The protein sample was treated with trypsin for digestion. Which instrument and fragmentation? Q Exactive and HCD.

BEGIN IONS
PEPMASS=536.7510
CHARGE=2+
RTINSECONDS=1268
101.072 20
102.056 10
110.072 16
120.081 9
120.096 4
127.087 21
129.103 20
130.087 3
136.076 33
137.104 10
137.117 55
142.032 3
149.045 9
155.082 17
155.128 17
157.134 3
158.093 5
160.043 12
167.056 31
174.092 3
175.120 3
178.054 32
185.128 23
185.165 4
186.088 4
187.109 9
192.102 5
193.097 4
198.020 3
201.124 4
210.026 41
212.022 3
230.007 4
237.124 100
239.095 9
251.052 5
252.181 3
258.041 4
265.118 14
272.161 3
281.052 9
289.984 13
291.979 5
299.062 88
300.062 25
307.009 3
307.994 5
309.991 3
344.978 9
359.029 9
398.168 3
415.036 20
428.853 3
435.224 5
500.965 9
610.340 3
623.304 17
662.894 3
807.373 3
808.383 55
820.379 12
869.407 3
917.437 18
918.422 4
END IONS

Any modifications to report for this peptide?
Yes; a heavy SILAC label on R9.

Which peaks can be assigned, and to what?
m/z 101.07: Q immonium
m/z 136.08: Y immonium
m/z 185.13: y1
m/z 237.12: a2
m/z 265.12: b2
m/z 272.16: y2
m/z 435.22: y3
m/z 623.30: y5
m/z 808.38: y7

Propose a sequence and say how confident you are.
{"TYGQSTYSR[Label:13C(6)15N(4)]": "confident"}

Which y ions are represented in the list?
y1, y2, y3, y5 and y7.

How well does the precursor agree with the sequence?
Since the calculated m/z is 536.7503, the error works out to +1.3 ppm.